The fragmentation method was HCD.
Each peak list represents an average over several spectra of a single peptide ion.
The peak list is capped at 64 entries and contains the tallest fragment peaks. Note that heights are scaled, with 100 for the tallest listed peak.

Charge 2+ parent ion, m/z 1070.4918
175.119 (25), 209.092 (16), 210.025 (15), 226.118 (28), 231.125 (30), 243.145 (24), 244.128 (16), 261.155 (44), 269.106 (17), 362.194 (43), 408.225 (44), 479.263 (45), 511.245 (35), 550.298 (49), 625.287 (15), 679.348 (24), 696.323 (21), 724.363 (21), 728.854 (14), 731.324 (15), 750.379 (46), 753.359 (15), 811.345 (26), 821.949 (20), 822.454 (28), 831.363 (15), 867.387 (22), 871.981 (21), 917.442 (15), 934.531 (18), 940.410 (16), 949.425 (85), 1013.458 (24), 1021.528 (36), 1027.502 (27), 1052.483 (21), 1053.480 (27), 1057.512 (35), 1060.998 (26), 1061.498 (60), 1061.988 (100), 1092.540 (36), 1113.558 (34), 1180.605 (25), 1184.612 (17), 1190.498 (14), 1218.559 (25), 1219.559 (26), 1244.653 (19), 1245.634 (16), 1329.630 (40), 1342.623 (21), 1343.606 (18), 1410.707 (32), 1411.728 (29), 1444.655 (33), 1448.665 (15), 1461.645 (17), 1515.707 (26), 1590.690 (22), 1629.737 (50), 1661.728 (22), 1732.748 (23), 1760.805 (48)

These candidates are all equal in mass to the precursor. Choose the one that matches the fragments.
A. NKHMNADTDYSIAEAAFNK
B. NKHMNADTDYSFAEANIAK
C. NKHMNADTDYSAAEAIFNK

A, sequence NKHMNADTDYSIAEAAFNK. For the b and y ions, the match counts are 26 for A, 14 for B and 18 for C.

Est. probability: 0.99
Assignments: b2-17 = 226.118, b2 = 243.145, y2-17 = 244.128, y2 = 261.155, int(HM) = 269.106, b3-18 = 362.194, y3 = 408.225, y4 = 479.263, b4 = 511.245, y5 = 550.298, b5 = 625.287, y6 = 679.348, b6 = 696.323, b13(2+) = 731.324, y7 = 750.379, b7 = 811.345, b15(2+) = 831.363, b17(2+) = 940.410, y17(2+) = 949.425, y18(2+) = 1013.458, precursor-18(2+) = 1061.498, precursor-17(2+) = 1061.988, y10 = 1113.558, b10 = 1190.498, y12 = 1329.630, y13 = 1444.655, b13 = 1461.645, y14 = 1515.707, b14 = 1590.690, y15 = 1629.737, b15 = 1661.728, b16 = 1732.748